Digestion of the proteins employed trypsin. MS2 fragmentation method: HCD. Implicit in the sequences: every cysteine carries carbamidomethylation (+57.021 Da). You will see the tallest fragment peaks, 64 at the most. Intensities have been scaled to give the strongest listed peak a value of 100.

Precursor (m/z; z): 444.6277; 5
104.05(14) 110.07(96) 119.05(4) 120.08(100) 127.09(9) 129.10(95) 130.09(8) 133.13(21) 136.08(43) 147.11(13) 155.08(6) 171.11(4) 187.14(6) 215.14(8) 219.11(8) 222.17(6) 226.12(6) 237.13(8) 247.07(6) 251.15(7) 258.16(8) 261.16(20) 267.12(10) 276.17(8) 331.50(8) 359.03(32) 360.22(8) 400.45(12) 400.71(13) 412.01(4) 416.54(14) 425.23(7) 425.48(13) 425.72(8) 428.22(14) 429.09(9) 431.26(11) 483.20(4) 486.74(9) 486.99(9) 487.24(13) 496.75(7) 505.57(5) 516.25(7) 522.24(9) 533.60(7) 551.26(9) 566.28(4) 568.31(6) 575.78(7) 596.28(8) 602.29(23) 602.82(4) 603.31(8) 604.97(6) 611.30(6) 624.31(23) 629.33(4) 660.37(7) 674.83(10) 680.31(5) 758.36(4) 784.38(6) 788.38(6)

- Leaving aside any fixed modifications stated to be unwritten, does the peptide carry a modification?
  No.

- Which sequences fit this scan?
  FKMDVHITPGTHASEHAVNK
Chance of being right: 0.99
Could also be: nothing close

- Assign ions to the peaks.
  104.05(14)[imm. M] 110.07(96)[imm. H] 119.05(4)[?] 120.08(100)[imm. F] 127.09(9)[int. PG-CO] 129.10(95)[y1-H2O] 130.09(8)[y1-NH3] 133.13(21)[?] 136.08(43)[?] 147.11(13)[y1] 155.08(6)[int. PG] 171.11(4)[int. AV] 187.14(6)[int. IT-CO] 215.14(8)[int. IT] 219.11(8)[?] 222.17(6)[?] 226.12(6)[?] 237.13(8)[int. VH] 247.07(6)[int. MD] 251.15(7)[int. HI] 258.16(8)[b2-H2O] 261.16(20)[y2] 267.12(10)[?] 276.17(8)[b2] 331.50(8)[y9(3+)] 359.03(32)[?] 360.22(8)[y3] 400.45(12)[?] 400.71(13)[?] 412.01(4)[?] 416.54(14)[y12(3+)] 425.23(7)[?] 425.48(13)[?] 425.72(8)[?] 428.22(14)[y8(2+)] 429.09(9)[?] 431.26(11)[y4] 483.20(4)[int. MDVH] 486.74(9)[b8(2+)] 486.99(9)[?] 487.24(13)[?] 496.75(7)[y9(2+)] 505.57(5)[?] 516.25(7)[?] 522.24(9)[b4] 533.60(7)[y15(3+)] 551.26(9)[b15(3+)] 566.28(4)[?] 568.31(6)[y5] 575.78(7)[y11(2+)] 596.28(8)[?] 602.29(23)[?] 602.82(4)[?] 603.31(8)[?] 604.97(6)[y17(3+)] 611.30(6)[?] 624.31(23)[y12(2+)] 629.33(4)[?] 660.37(7)[?] 674.83(10)[y13(2+)] 680.31(5)[?] 758.36(4)[b6] 784.38(6)[y7] 788.38(6)[?]

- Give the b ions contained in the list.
  b2, b4, b6, b8 and b15.

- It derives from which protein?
  Cytosolic iron-sulfur assembly component 2B (CIAO2B, Q9Y3D0), residues 115 to 134.